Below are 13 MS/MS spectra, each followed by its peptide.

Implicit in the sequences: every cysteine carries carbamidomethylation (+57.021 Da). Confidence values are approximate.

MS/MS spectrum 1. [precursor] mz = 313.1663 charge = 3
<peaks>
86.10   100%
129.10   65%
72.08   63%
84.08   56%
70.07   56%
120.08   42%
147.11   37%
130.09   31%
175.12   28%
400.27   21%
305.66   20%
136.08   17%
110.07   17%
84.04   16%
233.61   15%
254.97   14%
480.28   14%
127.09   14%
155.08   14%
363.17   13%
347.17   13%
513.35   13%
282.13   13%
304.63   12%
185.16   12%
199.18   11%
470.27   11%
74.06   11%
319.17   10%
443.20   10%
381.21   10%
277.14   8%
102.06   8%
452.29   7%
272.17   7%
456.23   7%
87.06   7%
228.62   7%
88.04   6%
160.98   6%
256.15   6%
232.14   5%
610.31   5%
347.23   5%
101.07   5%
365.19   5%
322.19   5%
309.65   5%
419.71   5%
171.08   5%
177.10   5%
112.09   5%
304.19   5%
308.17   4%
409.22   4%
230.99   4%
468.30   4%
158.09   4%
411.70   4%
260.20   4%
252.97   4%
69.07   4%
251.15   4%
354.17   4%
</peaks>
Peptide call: VIDGPHSGR, probability 99%
Explained intensity: 39% | Organism: Homo sapiens | Residues the ladder does not order: none
Ion assignments: 70.07 -> immonium P | 72.08 -> immonium V | 86.10 -> immonium L/I | 88.04 -> immonium D | 110.07 -> immonium H | 112.09 -> immonium R-NH3 | 158.09 -> y1-NH3 | 175.12 -> y1 | 185.16 -> a2 | 228.62 -> y4++ | 232.14 -> y2 | 277.14 -> y5++ | 305.66 -> y6++ | 319.17 -> y3 | 354.17 -> y7-H2O++ | 363.17 -> y7++ | 419.71 -> y8++ | 456.23 -> y4 | 610.31 -> y6

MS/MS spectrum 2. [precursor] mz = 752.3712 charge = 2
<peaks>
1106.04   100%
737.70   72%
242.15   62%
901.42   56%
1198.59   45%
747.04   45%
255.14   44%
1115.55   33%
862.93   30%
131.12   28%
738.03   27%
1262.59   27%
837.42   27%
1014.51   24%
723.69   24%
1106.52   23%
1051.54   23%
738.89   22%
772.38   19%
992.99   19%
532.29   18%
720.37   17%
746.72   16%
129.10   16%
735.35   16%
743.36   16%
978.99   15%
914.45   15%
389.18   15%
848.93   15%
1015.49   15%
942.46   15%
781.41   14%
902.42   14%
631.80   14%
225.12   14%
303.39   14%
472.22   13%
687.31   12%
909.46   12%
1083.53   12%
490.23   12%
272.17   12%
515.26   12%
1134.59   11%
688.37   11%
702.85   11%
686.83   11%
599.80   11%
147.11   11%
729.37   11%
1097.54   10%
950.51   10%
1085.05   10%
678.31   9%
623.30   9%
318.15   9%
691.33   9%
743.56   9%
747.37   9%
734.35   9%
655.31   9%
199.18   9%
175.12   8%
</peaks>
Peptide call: LQM[+15.9949]TIENM[+15.9949]NHLK, probability 99%
Explained intensity: 36% | Organism: Homo sapiens | Residues the ladder does not order: L1-Q2, N7-L11
Ion assignments: 129.10 -> y1-H2O | 147.11 -> y1 | 225.12 -> b2-NH3 | 242.15 -> b2 | 389.18 -> b3 | 472.22 -> b4-H2O | 490.23 -> b4 | 599.80 -> y10-CH4SO++ | 631.80 -> y10++ | 686.83 -> y11-H2O++ | 687.31 -> y11-NH3++ | 720.37 -> precursor-CH4SO++ | 743.36 -> precursor-H2O++ | 772.38 -> y6 | 837.42 -> y7-CH4SO | 901.42 -> y7 | 1014.51 -> y8 | 1097.54 -> y9-H2O | 1115.55 -> y9 | 1198.59 -> y10-CH4SO | 1262.59 -> y10

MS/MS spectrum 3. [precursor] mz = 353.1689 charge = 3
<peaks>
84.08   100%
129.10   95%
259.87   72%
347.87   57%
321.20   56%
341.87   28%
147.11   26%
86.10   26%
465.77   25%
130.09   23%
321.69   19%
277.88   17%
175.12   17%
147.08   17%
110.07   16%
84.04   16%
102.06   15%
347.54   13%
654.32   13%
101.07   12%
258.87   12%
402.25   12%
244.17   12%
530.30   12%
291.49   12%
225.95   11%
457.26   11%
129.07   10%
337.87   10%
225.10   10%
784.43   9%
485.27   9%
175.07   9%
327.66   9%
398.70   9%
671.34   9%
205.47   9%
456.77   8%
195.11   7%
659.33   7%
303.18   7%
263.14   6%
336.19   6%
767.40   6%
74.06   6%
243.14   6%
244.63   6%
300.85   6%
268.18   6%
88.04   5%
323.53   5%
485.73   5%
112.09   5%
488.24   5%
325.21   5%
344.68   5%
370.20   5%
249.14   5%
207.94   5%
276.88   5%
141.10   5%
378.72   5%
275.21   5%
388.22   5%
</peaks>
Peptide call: SSSHSSPGSPK, probability 99%
Explained intensity: 35% | Organism: Homo sapiens | Residues the ladder does not order: G8-S9
Ion assignments: 74.06 -> y1++ | 84.08 -> immonium K-NH3 | 110.07 -> immonium H | 129.10 -> y1-H2O | 130.09 -> y1-NH3 | 147.08 -> a2 | 147.11 -> y1 | 175.07 -> b2 | 243.14 -> y5++ | 244.17 -> y2 | 370.20 -> y4-H2O | 388.22 -> y4 | 398.70 -> y8++ | 485.27 -> y5 | 485.73 -> y10++ | 659.33 -> y7

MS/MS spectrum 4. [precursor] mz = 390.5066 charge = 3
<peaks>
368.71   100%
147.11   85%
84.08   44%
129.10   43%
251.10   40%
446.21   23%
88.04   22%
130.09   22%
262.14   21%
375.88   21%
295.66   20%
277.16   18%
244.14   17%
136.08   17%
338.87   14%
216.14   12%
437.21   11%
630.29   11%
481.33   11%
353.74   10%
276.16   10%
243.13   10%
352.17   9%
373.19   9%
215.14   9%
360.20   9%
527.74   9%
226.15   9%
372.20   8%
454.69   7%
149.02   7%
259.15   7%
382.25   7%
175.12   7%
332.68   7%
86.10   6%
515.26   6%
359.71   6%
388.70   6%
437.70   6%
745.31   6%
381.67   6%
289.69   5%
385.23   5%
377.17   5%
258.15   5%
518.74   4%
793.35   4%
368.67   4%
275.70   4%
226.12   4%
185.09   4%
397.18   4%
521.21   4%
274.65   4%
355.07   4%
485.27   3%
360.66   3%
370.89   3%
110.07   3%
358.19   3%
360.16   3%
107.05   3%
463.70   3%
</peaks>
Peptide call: DYDRDKDDK, probability 99%
Explained intensity: 48% | Organism: Homo sapiens | Residues the ladder does not order: R4-K6
Ion assignments: 84.08 -> immonium K-NH3 | 88.04 -> a1 | 129.10 -> y1-H2O | 130.09 -> y1-NH3 | 136.08 -> immonium Y | 147.11 -> y1 | 251.10 -> a2 | 262.14 -> y2 | 352.17 -> y8+++ | 377.17 -> y3 | 388.70 -> y6++ | 397.18 -> b6++ | 437.21 -> y7-H2O++ | 437.70 -> y7-NH3++ | 446.21 -> y7++ | 454.69 -> b7++ | 515.26 -> int(DRDK) | 518.74 -> y8-H2O++ | 527.74 -> y8++ | 793.35 -> b6

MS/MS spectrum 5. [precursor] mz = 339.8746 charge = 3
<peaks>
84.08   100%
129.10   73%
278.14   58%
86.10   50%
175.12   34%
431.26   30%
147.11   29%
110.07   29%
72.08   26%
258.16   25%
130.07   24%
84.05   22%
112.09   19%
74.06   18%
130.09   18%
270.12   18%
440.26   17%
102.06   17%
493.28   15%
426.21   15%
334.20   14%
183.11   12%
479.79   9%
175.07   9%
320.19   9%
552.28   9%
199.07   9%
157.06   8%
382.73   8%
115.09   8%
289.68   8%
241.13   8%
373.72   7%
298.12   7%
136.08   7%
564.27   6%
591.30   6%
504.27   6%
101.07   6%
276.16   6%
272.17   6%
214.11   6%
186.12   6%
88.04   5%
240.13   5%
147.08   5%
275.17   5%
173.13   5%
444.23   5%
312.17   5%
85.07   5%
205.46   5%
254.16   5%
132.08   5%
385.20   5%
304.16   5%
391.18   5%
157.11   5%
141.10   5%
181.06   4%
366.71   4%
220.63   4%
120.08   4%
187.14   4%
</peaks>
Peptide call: RPPARPAPR, probability 90%
Explained intensity: 17% | Residues the ladder does not order: A4-R5, P6-A7
Ion assignments: 112.09 -> immonium R-NH3 | 157.11 -> y1-H2O | 175.12 -> y1 | 220.63 -> y4++ | 254.16 -> b2 | 272.17 -> y2 | 289.68 -> b5++ | 334.20 -> y6++ | 373.72 -> b7++ | 382.73 -> y7++ | 431.26 -> y8++ | 440.26 -> y4

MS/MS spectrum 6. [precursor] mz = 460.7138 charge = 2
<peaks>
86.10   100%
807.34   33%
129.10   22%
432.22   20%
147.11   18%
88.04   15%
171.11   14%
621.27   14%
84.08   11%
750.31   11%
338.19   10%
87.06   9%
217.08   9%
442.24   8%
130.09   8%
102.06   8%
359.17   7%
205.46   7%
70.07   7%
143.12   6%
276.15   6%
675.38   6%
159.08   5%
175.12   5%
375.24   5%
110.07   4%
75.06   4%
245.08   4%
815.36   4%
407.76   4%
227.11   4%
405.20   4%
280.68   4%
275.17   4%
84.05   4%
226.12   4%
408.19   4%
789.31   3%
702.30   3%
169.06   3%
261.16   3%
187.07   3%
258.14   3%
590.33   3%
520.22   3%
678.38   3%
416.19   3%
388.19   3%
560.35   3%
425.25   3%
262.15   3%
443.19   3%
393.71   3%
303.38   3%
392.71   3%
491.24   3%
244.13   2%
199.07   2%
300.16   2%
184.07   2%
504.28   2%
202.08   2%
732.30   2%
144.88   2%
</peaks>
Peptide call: LGETDEEK, probability 99%
Explained intensity: 63% | Organism: Homo sapiens | Residues the ladder does not order: T4-D5
Ion assignments: 84.05 -> immonium E-H2O | 84.08 -> immonium K-NH3 | 86.10 -> immonium L/I | 88.04 -> immonium D | 102.06 -> immonium E | 129.10 -> y1-H2O | 130.09 -> y1-NH3 | 143.12 -> a2 | 147.11 -> y1 | 159.08 -> int(GE-CO) | 169.06 -> int(GE-H2O) | 171.11 -> b2 | 187.07 -> int(GE) | 199.07 -> int(TD-H2O) | 217.08 -> int(TD) | 245.08 -> int(DE) | 258.14 -> y2-H2O | 276.15 -> y2 | 300.16 -> b3 | 405.20 -> y3 | 621.27 -> y5 | 732.30 -> y6-H2O | 750.31 -> y6 | 807.34 -> y7

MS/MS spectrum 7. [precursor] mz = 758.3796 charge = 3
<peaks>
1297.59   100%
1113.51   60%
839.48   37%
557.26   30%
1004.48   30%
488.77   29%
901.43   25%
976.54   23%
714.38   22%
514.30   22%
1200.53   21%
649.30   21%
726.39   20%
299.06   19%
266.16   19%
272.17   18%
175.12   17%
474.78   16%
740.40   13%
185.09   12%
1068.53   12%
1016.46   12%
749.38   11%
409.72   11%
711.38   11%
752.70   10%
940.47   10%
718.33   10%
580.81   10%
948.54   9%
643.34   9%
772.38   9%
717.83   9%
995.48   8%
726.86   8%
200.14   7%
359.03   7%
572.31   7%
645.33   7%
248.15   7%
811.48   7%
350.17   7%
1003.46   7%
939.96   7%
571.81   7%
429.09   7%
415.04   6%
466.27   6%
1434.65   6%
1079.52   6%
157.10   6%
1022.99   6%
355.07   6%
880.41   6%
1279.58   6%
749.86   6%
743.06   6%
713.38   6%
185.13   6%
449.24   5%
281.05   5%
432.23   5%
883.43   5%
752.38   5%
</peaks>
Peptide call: HKELFALHPSPDEEEPIER, probability 99%
Explained intensity: 72% | Organism: Homo sapiens | Residues the ladder does not order: F5-A6, P16-E18
Ion assignments: 157.10 -> int(PS-CO) | 175.12 -> y1 | 185.09 -> int(PS) | 185.13 -> int(AL) | 248.15 -> b2-H2O | 266.16 -> b2 | 488.77 -> b8++ | 514.30 -> y4 | 557.26 -> y9++ | 571.81 -> b10-H2O++ | 572.31 -> b10-H2O++ isotope | 580.81 -> b10++ | 643.34 -> y5 | 649.30 -> y11++ | 717.83 -> y12++ | 718.33 -> y12++ isotope | 726.39 -> b6 | 752.38 -> precursor-H2O+++ | 752.70 -> precursor-NH3+++ | 772.38 -> y6 | 811.48 -> a7 | 839.48 -> b7 | 880.41 -> b15++ | 883.43 -> y15++ | 901.43 -> y7 | 939.96 -> y16++ | 948.54 -> a8 | 976.54 -> b8 | 995.48 -> y17-H2O++ | 1004.48 -> y17++ | 1016.46 -> y8 | 1068.53 -> y18++ | 1113.51 -> y9 | 1200.53 -> y10 | 1279.58 -> y11-H2O | 1297.59 -> y11 | 1434.65 -> y12

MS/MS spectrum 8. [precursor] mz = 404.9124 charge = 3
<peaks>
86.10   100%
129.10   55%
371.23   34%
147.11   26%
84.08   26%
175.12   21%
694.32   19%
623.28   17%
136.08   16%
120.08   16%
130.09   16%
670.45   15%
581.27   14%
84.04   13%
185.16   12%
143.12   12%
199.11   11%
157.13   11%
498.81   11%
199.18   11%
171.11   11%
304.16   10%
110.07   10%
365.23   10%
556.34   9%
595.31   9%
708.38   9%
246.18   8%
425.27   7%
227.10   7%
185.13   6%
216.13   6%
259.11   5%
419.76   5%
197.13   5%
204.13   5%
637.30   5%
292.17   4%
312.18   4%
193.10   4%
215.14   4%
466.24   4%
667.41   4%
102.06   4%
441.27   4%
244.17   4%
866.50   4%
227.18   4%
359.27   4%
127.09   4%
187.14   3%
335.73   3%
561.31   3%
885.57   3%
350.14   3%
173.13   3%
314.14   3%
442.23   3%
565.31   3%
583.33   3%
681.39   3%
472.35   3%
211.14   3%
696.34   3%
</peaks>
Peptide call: TPESKPTILVK, probability 99%
Explained intensity: 53% | Organism: Homo sapiens | Residues the ladder does not order: S4-K5, P6-T7
Ion assignments: 84.04 -> immonium E-H2O | 84.08 -> immonium K-NH3 | 86.10 -> immonium L/I | 102.06 -> immonium E | 129.10 -> y1-H2O | 130.09 -> y1-NH3 | 147.11 -> y1 | 171.11 -> a2 | 199.11 -> b2 | 246.18 -> y2 | 314.14 -> int(PES) | 335.73 -> y6++ | 359.27 -> y3 | 371.23 -> y10+++ | 442.23 -> int(PESK) | 472.35 -> y4 | 498.81 -> y9-H2O++ | 556.34 -> y10++ | 670.45 -> y6 | 885.57 -> y8

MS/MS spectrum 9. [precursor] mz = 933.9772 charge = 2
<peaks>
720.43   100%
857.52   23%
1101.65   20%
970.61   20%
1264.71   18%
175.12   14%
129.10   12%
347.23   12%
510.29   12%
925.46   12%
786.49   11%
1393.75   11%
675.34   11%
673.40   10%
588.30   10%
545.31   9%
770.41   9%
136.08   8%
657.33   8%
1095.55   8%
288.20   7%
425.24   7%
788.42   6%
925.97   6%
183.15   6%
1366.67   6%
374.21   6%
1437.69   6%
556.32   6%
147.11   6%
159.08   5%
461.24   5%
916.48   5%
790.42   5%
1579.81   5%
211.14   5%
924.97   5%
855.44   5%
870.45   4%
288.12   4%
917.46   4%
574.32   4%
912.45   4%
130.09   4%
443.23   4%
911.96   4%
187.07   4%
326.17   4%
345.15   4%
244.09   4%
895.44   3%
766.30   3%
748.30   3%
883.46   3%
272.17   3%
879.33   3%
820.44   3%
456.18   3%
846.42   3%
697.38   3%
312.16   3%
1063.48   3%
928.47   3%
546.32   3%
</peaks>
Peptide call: TGEGEEYMLALKQELR, probability 90%
Explained intensity: 41% | Organism: Homo sapiens | Residues the ladder does not order: Q13-E14
Ion assignments: 136.08 -> immonium Y | 159.08 -> b2 | 175.12 -> y1 | 244.09 -> int(GEG) | 288.12 -> b3 | 288.20 -> y2 | 345.15 -> b4 | 456.18 -> b5-H2O | 545.31 -> y4 | 673.40 -> y5 | 697.38 -> y11++ | 748.30 -> b7-H2O | 766.30 -> b7 | 786.49 -> y6 | 790.42 -> y13++ | 846.42 -> y14-NH3++ | 857.52 -> y7 | 879.33 -> b8-H2O | 883.46 -> y15++ | 924.97 -> precursor-H2O++ | 925.46 -> precursor-NH3++ | 970.61 -> y8 | 1101.65 -> y9 | 1264.71 -> y10 | 1393.75 -> y11 | 1579.81 -> y13

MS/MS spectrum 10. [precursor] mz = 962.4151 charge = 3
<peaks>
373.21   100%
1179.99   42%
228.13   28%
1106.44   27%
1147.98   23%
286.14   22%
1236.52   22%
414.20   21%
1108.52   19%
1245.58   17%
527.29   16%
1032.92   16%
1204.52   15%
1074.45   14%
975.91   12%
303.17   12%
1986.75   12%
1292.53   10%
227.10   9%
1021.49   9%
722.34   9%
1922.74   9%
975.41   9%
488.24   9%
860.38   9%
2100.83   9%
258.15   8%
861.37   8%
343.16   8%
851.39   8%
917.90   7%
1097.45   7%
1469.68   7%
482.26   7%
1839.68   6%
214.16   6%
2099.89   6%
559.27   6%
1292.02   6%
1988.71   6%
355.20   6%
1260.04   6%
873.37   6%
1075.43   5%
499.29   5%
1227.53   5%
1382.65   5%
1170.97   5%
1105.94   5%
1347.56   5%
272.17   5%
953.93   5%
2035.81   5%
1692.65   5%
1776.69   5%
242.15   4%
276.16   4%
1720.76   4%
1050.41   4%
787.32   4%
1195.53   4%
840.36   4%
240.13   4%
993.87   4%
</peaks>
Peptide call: ADVQLFM[+15.9949]DDDSYSHHSGLEYADPEK, probability 99%
Explained intensity: 79% | Organism: Homo sapiens | Residues the ladder does not order: A1-V3, S11-Y12, G17-L18, E24-K25
Ion assignments: 214.16 -> int(QL-CO) | 227.10 -> int(PE) | 228.13 -> int(VQ) | 242.15 -> int(QL) | 258.15 -> a3 | 276.16 -> y2 | 286.14 -> b3 | 343.16 -> int(DVQ) | 355.20 -> y3-H2O | 373.21 -> y3 | 414.20 -> b4 | 488.24 -> y4 | 499.29 -> a5 | 527.29 -> b5 | 559.27 -> y5 | 722.34 -> y6 | 851.39 -> y7 | 860.38 -> y15++ | 917.90 -> y16++ | 975.41 -> y17++ | 975.91 -> y17++ isotope | 1021.49 -> y9 | 1032.92 -> y18++ | 1074.45 -> y19-CH4SO++ | 1097.45 -> y19-H2O++ | 1106.44 -> y19++ | 1108.52 -> y10 | 1147.98 -> y20-CH4SO++ | 1170.97 -> y20-H2O++ | 1179.99 -> y20++ | 1204.52 -> y21-CH4SO++ | 1227.53 -> y21-H2O++ | 1236.52 -> y21++ | 1245.58 -> y11 | 1292.02 -> y22-NH3++ | 1292.53 -> y22-NH3++ isotope | 1382.65 -> y12 | 1469.68 -> y13 | 2099.89 -> b19-CH4SO

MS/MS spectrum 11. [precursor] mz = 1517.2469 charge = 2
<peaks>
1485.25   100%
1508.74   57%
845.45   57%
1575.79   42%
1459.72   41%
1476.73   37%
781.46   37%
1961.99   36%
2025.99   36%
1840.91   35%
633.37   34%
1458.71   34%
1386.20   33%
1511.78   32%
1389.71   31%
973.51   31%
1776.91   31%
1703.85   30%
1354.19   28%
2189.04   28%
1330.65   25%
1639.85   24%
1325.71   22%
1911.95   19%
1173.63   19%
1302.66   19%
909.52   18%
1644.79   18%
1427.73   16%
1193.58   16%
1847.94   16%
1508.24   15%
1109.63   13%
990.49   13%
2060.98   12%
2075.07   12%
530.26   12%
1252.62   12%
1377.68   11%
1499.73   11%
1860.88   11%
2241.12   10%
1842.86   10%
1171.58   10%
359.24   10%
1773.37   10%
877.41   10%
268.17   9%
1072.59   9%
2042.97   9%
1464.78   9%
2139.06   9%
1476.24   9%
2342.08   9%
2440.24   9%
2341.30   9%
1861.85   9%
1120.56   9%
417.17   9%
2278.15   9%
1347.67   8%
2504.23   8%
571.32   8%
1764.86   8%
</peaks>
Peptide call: DFPGIYTTINAHQWSETVQPIM[+15.9949]EALR, probability 99%
Explained intensity: 84% | Organism: Homo sapiens | Residues the ladder does not order: P3-G4, Y6-T7, S15-E16, P20-E23, A24-R26
Ion assignments: 268.17 -> int(PGI) | 359.24 -> y3 | 417.17 -> b4 | 530.26 -> b5 | 571.32 -> y5-CH4SO | 781.46 -> y7-CH4SO | 845.45 -> y7 | 877.41 -> b8-H2O | 909.52 -> y8-CH4SO | 973.51 -> y8 | 990.49 -> b9-H2O | 1072.59 -> y9 | 1109.63 -> y10-CH4SO | 1120.56 -> y19++ | 1173.63 -> y10 | 1193.58 -> b11 | 1252.62 -> y21++ | 1302.66 -> a12 | 1325.71 -> y12-CH4SO | 1330.65 -> b12 | 1354.19 -> y24-CH4SO++ | 1377.68 -> y24-NH3++ | 1386.20 -> y24++ | 1389.71 -> y12 | 1427.73 -> y25-CH4SO++ | 1458.71 -> b13 | 1459.72 -> y25++ | 1485.25 -> precursor-CH4SO++ | 1508.24 -> precursor-H2O++ | 1508.74 -> precursor-NH3++ | 1575.79 -> y13 | 1639.85 -> y14-CH4SO | 1644.79 -> b14 | 1703.85 -> y14 | 1776.91 -> y15-CH4SO | 1840.91 -> y15 | 1842.86 -> b16-H2O | 1847.94 -> y16-CH4SO | 1860.88 -> b16 | 1911.95 -> y16 | 1961.99 -> y17-CH4SO | 2025.99 -> y17 | 2042.97 -> b18-H2O | 2060.98 -> b18 | 2075.07 -> y18-CH4SO | 2139.06 -> y18 | 2189.04 -> b19 | 2440.24 -> y21-CH4SO | 2504.23 -> y21

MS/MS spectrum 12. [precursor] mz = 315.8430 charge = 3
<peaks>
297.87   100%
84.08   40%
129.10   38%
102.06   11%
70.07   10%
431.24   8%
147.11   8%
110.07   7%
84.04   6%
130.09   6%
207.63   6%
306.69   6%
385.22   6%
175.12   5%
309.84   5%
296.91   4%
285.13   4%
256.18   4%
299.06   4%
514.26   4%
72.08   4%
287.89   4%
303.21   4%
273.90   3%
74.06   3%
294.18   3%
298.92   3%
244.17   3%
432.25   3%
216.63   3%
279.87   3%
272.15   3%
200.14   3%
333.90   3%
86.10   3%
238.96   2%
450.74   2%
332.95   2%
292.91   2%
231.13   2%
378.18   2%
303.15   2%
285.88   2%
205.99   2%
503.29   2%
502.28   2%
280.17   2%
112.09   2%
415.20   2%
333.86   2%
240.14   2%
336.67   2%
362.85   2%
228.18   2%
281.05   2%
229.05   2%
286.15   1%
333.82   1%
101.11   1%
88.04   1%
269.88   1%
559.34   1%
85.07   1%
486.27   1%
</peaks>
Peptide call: RVEEEKR, probability 90%
Explained intensity: 29% | Residues the ladder does not order: R1-V2
Ion assignments: 72.08 -> immonium V | 84.04 -> immonium E-H2O | 84.08 -> immonium K-NH3 | 101.11 -> immonium K | 102.06 -> immonium E | 112.09 -> immonium R-NH3 | 175.12 -> y1 | 207.63 -> y3-H2O++ | 216.63 -> y3++ | 228.18 -> a2 | 256.18 -> b2 | 272.15 -> y4-H2O++ | 303.21 -> y2 | 309.84 -> precursor-H2O+++ | 336.67 -> y5-H2O++ | 385.22 -> b3 | 432.25 -> y3 | 486.27 -> a4 | 514.26 -> b4

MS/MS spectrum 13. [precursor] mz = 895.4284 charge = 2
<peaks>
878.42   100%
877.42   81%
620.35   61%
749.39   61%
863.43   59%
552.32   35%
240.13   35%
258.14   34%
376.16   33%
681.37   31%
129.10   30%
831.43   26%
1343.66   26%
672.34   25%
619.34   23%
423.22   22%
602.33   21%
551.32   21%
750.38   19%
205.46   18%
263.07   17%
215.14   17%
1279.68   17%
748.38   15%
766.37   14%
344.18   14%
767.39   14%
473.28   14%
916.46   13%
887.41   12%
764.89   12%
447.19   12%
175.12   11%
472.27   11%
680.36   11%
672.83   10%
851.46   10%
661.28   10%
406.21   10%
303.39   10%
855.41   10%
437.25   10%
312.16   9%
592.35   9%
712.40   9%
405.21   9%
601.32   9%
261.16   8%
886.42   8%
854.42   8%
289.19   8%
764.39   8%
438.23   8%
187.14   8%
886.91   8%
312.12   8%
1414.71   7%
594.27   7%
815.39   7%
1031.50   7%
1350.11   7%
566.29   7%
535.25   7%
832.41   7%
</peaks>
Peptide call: M[+15.9949]DLAPSKDM[+15.9949]GPPKENK, probability 90%
Explained intensity: 25% | Organism: Homo sapiens | Residues the ladder does not order: M1-D2, P5-K7, M9-G10, P11-E14, N15-K16
Ion assignments: 129.10 -> y1-H2O | 261.16 -> y2 | 263.07 -> b2 | 312.16 -> b3-CH4SO | 376.16 -> b3 | 447.19 -> b4 | 672.34 -> y12++ | 712.40 -> y6 | 764.39 -> y14++ | 764.89 -> y14++ isotope | 863.43 -> precursor-CH4SO++ | 886.42 -> precursor-H2O++ | 886.91 -> precursor-NH3++ | 887.41 -> precursor-NH3++ isotope | 916.46 -> y8 | 1031.50 -> y9 | 1343.66 -> y12 | 1414.71 -> y13

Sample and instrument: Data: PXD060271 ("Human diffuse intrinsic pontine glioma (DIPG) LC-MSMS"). Material from Homo sapiens was analysed. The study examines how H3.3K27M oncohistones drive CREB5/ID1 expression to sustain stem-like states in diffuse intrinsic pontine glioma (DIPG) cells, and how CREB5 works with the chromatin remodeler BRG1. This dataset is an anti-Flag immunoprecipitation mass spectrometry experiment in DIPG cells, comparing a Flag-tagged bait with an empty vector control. Enzymatic digestion was performed using trypsin. Fragmentation was carried out by HCD, with Q Exactive HF as the instrument.